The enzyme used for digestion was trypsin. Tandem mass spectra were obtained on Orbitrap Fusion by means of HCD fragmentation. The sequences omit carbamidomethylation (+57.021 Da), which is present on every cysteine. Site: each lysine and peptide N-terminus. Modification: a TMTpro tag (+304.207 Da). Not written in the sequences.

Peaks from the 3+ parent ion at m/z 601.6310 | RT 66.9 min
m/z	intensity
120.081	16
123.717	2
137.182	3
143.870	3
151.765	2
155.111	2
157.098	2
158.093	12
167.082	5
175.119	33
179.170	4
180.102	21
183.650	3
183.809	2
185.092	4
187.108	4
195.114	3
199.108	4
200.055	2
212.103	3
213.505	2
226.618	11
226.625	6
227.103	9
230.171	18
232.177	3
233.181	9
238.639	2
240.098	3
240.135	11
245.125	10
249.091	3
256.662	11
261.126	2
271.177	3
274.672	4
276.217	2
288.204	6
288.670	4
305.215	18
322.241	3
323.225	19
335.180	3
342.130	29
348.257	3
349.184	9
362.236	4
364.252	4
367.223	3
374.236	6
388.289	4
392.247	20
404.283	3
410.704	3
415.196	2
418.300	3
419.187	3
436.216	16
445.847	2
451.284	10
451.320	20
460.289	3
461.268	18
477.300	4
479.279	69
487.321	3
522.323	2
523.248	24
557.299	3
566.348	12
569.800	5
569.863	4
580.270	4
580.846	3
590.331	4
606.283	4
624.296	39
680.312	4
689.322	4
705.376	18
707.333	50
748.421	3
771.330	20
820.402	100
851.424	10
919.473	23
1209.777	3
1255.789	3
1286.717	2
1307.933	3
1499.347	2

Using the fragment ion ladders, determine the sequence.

The uncharged mass of the precursor at m/z 601.6310 (3+) is 1801.871 Da.

y series from the C-terminal end, starting value H2O + H+ (19.018):
y1 175.119: +156.101 = R
y3 349.184: +174.065 = possibly S + S
y4 436.216: +87.032 = S
y5 523.248: +87.032 = S
y6 624.296: +101.048 = T
y7 771.330: +147.034 = M(+15.99)
Last y ion to MH+: 1031.55 = a stretch that the mass alone does not identify

b series from the N-terminal end, starting value H+ (1.007):
b1 392.247: +391.240 = S with the terminal +304.21
b2 479.279: +87.032 = S
b4 705.376: +226.097 = a gap, perhaps E + P
b5 820.402: +115.026 = D
b6 919.473: +99.071 = V

Between the cleavages of b 919.473 and y 771.330, by the precursor mass: 113.08 = L/I

Result: SS<gap 226.097>DVLM(+15.99)TSS<gap 174.065>R, incomplete where a mass is shown. Leu and Ile weigh the same, so both are written L.

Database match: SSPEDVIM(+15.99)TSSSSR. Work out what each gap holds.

PE weighs 226.095, for the gap of 226.097.
SS weighs 174.064, for the gap of 174.065.
The whole peptide comes to 1801.869 Da, against 1801.871 measured.

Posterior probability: 99%
Fragment ions:
- SP-CO internal, 157.098
- y_1-NH3, 158.093
- SP-H2O internal, 167.082
- y_1, 175.119
- SP internal, 185.092
- PE-CO internal, 199.108
- PE internal, 227.103
- y_2-NH3, 245.125
- M(+15.99)T internal, 249.091
- IM(+15.99) internal, 261.126
- tag ion, 305.215
- PED internal, 342.130
- y_3, 349.184
- a_1, 364.252
- b_1, 392.247
- y_4-NH3, 419.187
- y_4, 436.216
- a_2, 451.284
- b_2-H2O, 461.268
- b_2, 479.279
- y_5, 523.248
- y_6-H2O, 606.283
- y_6, 624.296
- b_4, 705.376
- y_7-CH4SO, 707.333
- y_7, 771.330
- b_5, 820.402
- b_6, 919.473